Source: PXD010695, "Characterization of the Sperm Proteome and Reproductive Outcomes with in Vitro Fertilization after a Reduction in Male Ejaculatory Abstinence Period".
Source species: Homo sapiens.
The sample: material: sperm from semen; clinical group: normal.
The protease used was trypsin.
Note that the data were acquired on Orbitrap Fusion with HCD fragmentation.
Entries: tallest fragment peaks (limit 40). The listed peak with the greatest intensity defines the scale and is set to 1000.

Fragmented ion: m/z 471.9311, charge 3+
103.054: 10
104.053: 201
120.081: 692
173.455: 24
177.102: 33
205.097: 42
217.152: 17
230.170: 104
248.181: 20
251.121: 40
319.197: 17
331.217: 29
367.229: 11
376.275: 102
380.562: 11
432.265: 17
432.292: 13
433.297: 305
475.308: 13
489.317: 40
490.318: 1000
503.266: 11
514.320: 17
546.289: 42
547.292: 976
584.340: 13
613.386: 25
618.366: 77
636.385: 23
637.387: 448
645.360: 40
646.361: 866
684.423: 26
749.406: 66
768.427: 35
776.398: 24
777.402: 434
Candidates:
1. (tmt)-TTDVMFGGK(tmt)	0.99
Modifications: a TMT 6/10/11-plex tag on the N-terminus and a TMT 6/10/11-plex tag on K9
Molecular formula: C57[13C]8H106N12[15N]2O18S
Monoisotopic mass: 1412.7739 Da
Explained intensity: 93%
From protein: S-adenosylhomocysteine hydrolase-like protein 1 (AHCYL1, O43865)
Residues: 304-312
Organism: Homo sapiens
Observed mass: 1412.771 Da
Interpreted peaks:
- imm. M, 104.053
- imm. F, 120.081
- internal FG-CO, 177.102
- internal FG, 205.097
- y2²⁺, 217.152
- cleaved tag, 230.170
- y4²⁺, 319.197
- b1, 331.217
- y1, 376.275
- b2, 432.265
- y2, 433.297
- y3, 490.318
- b3, 547.292
- a4, 618.366
- y4, 637.387
- b4, 646.361
- a5, 749.406
- y5, 768.427
- b5, 777.402